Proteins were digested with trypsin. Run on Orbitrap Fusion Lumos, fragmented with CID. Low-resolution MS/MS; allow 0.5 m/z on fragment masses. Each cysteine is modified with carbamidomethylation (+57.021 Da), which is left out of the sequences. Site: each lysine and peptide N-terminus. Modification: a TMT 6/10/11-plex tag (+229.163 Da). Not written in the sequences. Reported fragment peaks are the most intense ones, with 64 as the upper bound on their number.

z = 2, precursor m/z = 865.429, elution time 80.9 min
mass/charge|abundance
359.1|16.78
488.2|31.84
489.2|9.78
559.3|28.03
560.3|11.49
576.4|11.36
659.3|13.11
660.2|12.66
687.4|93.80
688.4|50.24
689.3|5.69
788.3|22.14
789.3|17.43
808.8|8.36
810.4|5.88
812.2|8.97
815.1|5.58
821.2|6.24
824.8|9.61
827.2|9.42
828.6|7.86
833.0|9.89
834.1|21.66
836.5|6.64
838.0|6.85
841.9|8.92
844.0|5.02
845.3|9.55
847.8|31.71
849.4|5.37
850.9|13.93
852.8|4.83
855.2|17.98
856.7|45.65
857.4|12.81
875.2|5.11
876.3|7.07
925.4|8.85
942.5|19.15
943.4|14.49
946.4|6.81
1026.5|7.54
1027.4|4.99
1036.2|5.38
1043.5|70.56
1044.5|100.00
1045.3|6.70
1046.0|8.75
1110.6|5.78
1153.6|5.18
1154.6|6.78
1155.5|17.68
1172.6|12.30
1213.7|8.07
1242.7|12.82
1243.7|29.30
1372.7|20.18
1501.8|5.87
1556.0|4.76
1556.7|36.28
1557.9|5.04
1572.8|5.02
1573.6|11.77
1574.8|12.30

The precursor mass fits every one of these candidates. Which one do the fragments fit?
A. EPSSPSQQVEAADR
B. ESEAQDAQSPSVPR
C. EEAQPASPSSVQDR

It's C: EEAQPASPSSVQDR. Tally of matched b and y ions: 5 for A, 4 for B and 13 for C.

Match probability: 99%
Ions assigned:
359.1,b1+
488.2,b2+
489.2,b2+ isotope
559.3,b3+
560.3,b3+ isotope
659.3,a4+
687.4,b4+
688.4,b4+ isotope
788.3,y7+
856.7,precursor-H2O++
925.4,b7-NH3+
942.5,b7+
943.4,b7+ isotope
946.4,y9+
1026.5,y10-NH3+
1027.4,y10-NH3+ isotope
1043.5,y10+
1153.6,y11-H2O+
1154.6,y11-NH3+
1213.7,b10+
1242.7,y12+